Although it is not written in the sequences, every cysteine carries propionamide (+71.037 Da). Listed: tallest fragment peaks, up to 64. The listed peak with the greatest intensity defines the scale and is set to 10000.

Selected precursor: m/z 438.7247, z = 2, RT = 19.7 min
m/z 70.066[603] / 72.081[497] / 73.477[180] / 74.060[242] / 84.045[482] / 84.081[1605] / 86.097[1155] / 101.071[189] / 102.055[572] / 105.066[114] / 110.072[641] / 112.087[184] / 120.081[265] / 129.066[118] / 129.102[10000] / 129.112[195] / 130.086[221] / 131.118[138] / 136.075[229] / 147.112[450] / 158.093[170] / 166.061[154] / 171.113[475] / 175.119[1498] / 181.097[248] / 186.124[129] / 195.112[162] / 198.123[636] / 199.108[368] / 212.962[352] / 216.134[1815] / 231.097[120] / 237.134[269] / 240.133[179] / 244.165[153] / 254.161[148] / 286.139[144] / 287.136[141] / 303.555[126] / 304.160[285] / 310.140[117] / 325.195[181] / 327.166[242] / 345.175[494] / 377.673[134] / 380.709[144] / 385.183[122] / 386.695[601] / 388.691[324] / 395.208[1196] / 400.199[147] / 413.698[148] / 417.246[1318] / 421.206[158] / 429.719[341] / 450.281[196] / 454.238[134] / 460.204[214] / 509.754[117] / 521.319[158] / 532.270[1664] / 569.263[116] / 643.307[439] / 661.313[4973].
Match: KSEDLER, low, 55% or KSDELER, very low, 20%
Observed mass: 875.435 Da
What each peak is, taking the likeliest candidate: 175.119 [y1 +R] | 304.160 [y2 +E] | 417.246 [y3 +L] | 532.270 [y4 +D] | 661.313 [y5 +E] | 216.134 [b2 +KS] | 345.175 [b3 +E] | 460.204 [b4 +D] | 158.093 [y1-NH3] | 287.136 [y2-NH3] | 643.307 [y5-H2O] | 198.123 [b2-H2O] | 199.108 [b2-NH3] | 327.166 [b3-H2O] | 429.719 [parent-H2O++] | 84.045 [imm(E-H2O)] | 84.081 [imm(K-NH3)] | 86.097 [imm(L/I)] | 102.055 [imm(E)] | 112.087 [imm(R-NH3)] | 129.112 [imm(R)]

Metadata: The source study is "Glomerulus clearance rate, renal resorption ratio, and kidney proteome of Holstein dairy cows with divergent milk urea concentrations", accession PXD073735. In terms of species, the sample is from Bos taurus. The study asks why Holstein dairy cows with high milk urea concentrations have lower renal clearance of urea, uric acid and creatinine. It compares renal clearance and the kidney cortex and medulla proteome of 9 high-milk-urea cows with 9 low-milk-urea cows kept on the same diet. Sample conditions: strain: German Holstein; material: kidney cortex and medulla; medium: total mixed ration, 15% crude protein. Digestion of the proteins employed trypsin. What were the spectra measured on? Q Exactive HF.